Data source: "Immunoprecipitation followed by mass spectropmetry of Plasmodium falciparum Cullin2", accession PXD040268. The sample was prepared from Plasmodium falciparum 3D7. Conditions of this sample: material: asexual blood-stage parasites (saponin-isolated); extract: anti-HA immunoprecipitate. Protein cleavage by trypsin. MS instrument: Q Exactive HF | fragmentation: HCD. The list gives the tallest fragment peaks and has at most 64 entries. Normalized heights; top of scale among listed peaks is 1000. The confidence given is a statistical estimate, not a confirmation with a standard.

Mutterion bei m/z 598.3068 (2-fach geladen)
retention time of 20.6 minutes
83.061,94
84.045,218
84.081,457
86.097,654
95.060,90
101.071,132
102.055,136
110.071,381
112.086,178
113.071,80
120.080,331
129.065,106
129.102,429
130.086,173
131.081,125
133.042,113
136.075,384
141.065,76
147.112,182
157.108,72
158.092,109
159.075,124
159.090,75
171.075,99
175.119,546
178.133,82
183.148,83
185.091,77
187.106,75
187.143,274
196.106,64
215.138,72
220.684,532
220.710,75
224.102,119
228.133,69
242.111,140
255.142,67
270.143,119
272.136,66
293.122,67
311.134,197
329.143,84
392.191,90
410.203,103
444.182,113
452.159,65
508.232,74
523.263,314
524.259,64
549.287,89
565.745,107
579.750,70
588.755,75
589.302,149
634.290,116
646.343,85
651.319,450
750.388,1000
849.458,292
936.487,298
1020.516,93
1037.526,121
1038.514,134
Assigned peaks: 750.388 -> y6, 175.119 -> y1, 651.319 -> y5, 120.080 -> imm F, 523.263 -> y4, 936.487 -> y8, 849.458 -> y7, 84.045 -> imm Q-17, 112.086 -> imm R-17, 589.302 -> p-18(2+), 242.111 -> b3-18, 101.071 -> imm Q, 131.081 -> a2, 159.075 -> b2, 1037.526 -> y9, 634.290 -> y5-17, 158.092 -> y1-17, 1020.516 -> y9-17, 329.143 -> b4-18, 141.065 -> b2-18, 157.108 -> y1-18, 272.136 -> y2-17
ID: GTTSVVQSFNR [0.99]
Elemental formula: C50H82N16O18
Theoretical neutral mass: 1194.5993 Da
Error: -0.2 ppm
Intensity explained: 44%
Precursor neutral mass: 1194.599 Da
Peptide ends: one end was not made by the enzyme
Residues the ladder does not order: G1-T2, S8-N10